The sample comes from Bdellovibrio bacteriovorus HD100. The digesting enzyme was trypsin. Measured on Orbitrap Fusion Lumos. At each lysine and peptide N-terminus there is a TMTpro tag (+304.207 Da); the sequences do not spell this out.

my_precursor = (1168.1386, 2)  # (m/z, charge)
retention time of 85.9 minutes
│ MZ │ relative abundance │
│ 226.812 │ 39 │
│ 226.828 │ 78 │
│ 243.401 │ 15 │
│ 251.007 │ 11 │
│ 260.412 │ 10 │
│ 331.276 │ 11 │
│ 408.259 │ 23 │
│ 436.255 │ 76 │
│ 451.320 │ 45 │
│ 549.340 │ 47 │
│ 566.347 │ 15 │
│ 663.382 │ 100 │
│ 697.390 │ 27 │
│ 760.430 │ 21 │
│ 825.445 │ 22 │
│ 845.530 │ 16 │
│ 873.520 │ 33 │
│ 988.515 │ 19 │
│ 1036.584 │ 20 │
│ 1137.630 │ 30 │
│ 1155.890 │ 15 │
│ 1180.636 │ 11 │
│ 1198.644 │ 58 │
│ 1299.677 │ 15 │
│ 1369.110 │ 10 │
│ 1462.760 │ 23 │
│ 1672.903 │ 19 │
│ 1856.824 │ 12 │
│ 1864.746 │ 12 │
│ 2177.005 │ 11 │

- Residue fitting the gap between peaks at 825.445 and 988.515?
  Subtraction gives 163.070, which matches the residue mass of tyrosine (Y) (163.063).

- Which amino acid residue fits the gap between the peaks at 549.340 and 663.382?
  Gap of 114.042 observed, consistent with residue mass 114.043 for asparagine (N).

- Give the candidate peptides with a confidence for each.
  MINPIYTPIYQMDK
Posterior probability: 99%
Next best: none close

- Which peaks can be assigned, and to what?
  a1 408.259
b1 436.255
y1 451.320
b2 549.340
y2 566.347
b3 663.382
y3 697.390
b4 760.430
y4 825.445
b5 873.520
y5 988.515
b6 1036.584
b7 1137.630
y7-H2O 1180.636
y7 1198.644
y9 1462.760
y11 1672.903

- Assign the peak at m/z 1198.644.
  Ion y7 is the peak at m/z 1198.644: the last 7 residues (PIYQMDK), charge 1+.

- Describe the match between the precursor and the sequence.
  Error in ppm: +0.6 (calculated m/z 1168.1379).